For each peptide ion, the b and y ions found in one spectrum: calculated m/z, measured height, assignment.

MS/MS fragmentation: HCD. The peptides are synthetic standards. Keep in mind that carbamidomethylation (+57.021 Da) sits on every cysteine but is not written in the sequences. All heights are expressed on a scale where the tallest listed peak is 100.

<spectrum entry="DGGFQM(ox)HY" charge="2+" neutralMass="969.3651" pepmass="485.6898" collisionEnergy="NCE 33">
<mz_values>173.056 182.081 230.077 297.621 319.140 371.155 377.146 395.153 399.666 428.176 466.175 594.234 741.302 798.324 855.345</mz_values>
<intensity_values>68 52 54 3 100 24 3 5 4 4 59 44 26 25 3</intensity_values>
<ion>"b2" "y1" "b3" "y4²⁺" "y2" "y5²⁺" "b4" "b7²⁺" "y6²⁺" "y7²⁺" "y3" "y4" "y5" "y6" "y7"</ion>
</spectrum>

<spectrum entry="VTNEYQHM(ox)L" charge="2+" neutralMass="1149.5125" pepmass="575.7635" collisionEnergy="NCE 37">
<mz_values>132.102 201.123 279.137 315.166 416.196 444.209 544.255 707.318 836.361 950.404 1051.451</mz_values>
<intensity_values>1 36 26 5 100 3 10 24 10 13 7</intensity_values>
<ion>"y1" "b2" "y2" "b3" "y3" "b4" "y4" "y5" "y6" "y7" "y8"</ion>
</spectrum>

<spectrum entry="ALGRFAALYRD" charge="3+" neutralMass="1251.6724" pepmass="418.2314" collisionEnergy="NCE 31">
<mz_values>185.128 283.650 290.146 453.209 506.272 534.783 545.319 566.293 591.325 616.357 637.330 687.394 708.367 855.436</mz_values>
<intensity_values>4 1 2 14 1 100 2 11 34 8 9 5 3 4</intensity_values>
<ion>"b2" "y4²⁺" "y2" "y3" "y8²⁺" "y9²⁺" "b5" "y4" "y10²⁺" "b6" "y5" "b7" "y6" "y7"</ion>
</spectrum>

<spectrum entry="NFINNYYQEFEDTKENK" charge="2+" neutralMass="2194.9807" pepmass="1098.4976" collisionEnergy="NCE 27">
<mz_values>147.113 261.156 262.119 375.203 390.198 489.246 518.293 603.289 619.341 715.825 734.368 766.352 797.357 854.378 863.411 911.400 929.415 967.942 968.423 1010.479 1025.445 1041.476 1057.474 1139.521 1186.516 1267.580 1333.585 1430.643 1462.627 1577.654 1593.707 1678.702 1707.750 1806.797 1821.793 1934.877 1935.840</mz_values>
<intensity_values>5 37 100 79 27 14 20 17 59 3 30 33 7 12 28 51 11 66 65 53 3 18 8 41 8 49 3 75 4 7 29 2 29 2 42 6 12</intensity_values>
<ion>"y1" "y2" "b2" "b3" "y3" "b4" "y4" "b5" "y5" "y11²⁺" "y6" "b6" "y12²⁺" "y13²⁺" "y7" "y14²⁺" "b7" "y15²⁺" "b15²⁺" "y8" "b16²⁺" "y16²⁺" "b8" "y9" "b9" "y10" "b10" "y11" "b11" "b12" "y12" "b13" "y13" "b14" "y14" "y15" "b15"</ion>
</spectrum>

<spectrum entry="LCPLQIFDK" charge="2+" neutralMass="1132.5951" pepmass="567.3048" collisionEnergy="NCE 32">
<mz_values>147.113 262.140 274.122 371.175 409.208 430.747 510.763 522.292 650.351 763.435 860.488 1020.518</mz_values>
<intensity_values>2 4 28 1 8 16 8 9 10 7 100 2</intensity_values>
<ion>"y1" "y2" "b2" "b3" "y3" "y7²⁺" "y8²⁺" "y4" "y5" "y6" "y7" "y8"</ion>
</spectrum>

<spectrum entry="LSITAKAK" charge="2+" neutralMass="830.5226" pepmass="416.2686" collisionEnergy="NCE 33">
<mz_values>147.113 201.123 218.150 259.668 316.211 346.245 359.727 417.282 518.330 614.387 631.414 685.424 718.446</mz_values>
<intensity_values>21 36 16 2 7 21 4 29 100 1 51 1 80</intensity_values>
<ion>"y1" "b2" "y2" "y5²⁺" "y6²⁺" "y3" "y7²⁺" "y4" "y5" "b6" "y6" "b7" "y7"</ion>
</spectrum>

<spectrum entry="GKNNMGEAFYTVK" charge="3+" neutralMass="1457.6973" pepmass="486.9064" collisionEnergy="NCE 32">
<mz_values>147.113 186.124 246.181 255.650 273.129 300.167 329.184 347.229 414.210 510.292 545.250 602.271 657.361 728.398 731.314 802.351 857.440 914.462 949.420</mz_values>
<intensity_values>44 18 34 3 3 3 10 66 23 100 10 15 88 82 17 10 24 37 2</intensity_values>
<ion>"y1" "b2" "y2" "y4²⁺" "b5²⁺" "b3" "y5²⁺" "y3" "b4" "y4" "b5" "b6" "y5" "y6" "b7" "b8" "y7" "y8" "b9"</ion>
</spectrum>

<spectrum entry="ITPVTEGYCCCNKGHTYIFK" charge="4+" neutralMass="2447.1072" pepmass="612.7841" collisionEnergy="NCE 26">
<mz_values>147.113 215.139 294.181 529.900 584.255 603.262 634.316 646.276 671.376 679.959 712.982 714.332 745.332 779.015 794.347 875.879 904.389 968.911 1019.434 1068.969</mz_values>
<intensity_values>4 29 4 2 1 6 3 2 3 28 8 7 100 8 8 2 14 7 33 6</intensity_values>
<ion>"y1" "b2" "y2" "y12³⁺" "y13³⁺" "y14³⁺" "y10²⁺" "y15³⁺" "y5" "y16³⁺" "y17³⁺" "y11²⁺" "y18³⁺" "y19³⁺" "y12²⁺" "y13²⁺" "y14²⁺" "y15²⁺" "y16²⁺" "y17²⁺"</ion>
</spectrum>

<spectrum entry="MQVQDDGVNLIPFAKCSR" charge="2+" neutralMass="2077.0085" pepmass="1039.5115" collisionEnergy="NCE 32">
<mz_values>175.119 260.106 262.151 359.175 422.182 487.233 550.277 602.260 621.314 717.287 768.382 860.428 865.435 873.377 909.962 978.519 987.420 1091.603 1100.504 1205.646 1213.588 1304.714 1361.736 1476.763 1591.790 1719.848 1818.917</mz_values>
<intensity_values>4 28 2 9 6 3 6 2 4 2 2 2 100 2 2 14 2 6 4 17 1 2 11 6 6 3 2</intensity_values>
<ion>"y1" "b2" "y2" "b3" "y3" "b4" "y4" "b5" "y5" "b6" "y6" "y15²⁺" "y7" "b8" "y16²⁺" "y8" "b9" "y9" "b10" "y10" "b11" "y11" "y12" "y13" "y14" "y15" "y16"</ion>
</spectrum>